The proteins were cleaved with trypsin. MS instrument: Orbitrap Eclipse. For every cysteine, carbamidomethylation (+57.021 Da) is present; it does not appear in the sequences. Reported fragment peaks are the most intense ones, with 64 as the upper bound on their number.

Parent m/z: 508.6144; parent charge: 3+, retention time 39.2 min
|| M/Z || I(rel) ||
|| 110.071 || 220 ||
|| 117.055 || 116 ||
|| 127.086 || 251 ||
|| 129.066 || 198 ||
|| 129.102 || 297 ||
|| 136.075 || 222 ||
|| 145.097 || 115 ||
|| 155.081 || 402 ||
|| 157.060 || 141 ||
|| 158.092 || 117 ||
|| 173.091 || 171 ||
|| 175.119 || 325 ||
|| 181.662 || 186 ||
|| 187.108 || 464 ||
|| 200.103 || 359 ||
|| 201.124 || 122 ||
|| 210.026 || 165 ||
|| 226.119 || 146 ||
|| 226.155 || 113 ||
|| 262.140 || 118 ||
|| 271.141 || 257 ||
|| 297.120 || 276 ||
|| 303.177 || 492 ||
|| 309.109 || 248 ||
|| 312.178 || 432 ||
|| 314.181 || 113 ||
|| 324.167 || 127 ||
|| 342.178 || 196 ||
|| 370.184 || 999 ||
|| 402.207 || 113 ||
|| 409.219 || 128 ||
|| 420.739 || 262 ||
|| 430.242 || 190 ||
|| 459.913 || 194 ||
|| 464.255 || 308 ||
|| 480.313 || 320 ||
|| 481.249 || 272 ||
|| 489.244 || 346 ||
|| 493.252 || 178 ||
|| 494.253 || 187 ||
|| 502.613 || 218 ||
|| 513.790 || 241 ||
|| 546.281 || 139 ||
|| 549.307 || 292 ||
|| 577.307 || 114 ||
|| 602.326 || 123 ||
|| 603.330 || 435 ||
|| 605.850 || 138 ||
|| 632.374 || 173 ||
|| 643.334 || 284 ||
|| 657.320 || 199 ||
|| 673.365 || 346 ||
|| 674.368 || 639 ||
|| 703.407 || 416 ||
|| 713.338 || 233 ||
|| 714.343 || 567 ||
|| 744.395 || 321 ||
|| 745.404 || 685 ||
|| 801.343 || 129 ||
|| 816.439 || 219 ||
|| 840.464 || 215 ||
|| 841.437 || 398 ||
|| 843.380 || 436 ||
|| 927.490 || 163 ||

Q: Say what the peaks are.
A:
703.407 → y6
200.103 → b2
464.255 → y8++
129.102 → y1-H2O
549.307 → y10++
297.120 → b3-NH3
420.739 → y7++
513.790 → y9++
110.071 → imm H
502.613 → prec-H2O+++
840.464 → y7
632.374 → y5
605.850 → y11++
409.219 → b4-H2O
324.167 → int. VSH
402.207 → b8-H2O++

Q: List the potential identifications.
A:
#1 QANLAVSHAESIRK, 0.99
Likely interfering peptide: GAAAAAIADGAR (2+), giving b2 129.066, y1 175.119, b4 271.141, y3 303.177, b5 342.178, y5 489.244, y6 602.326, y7 673.365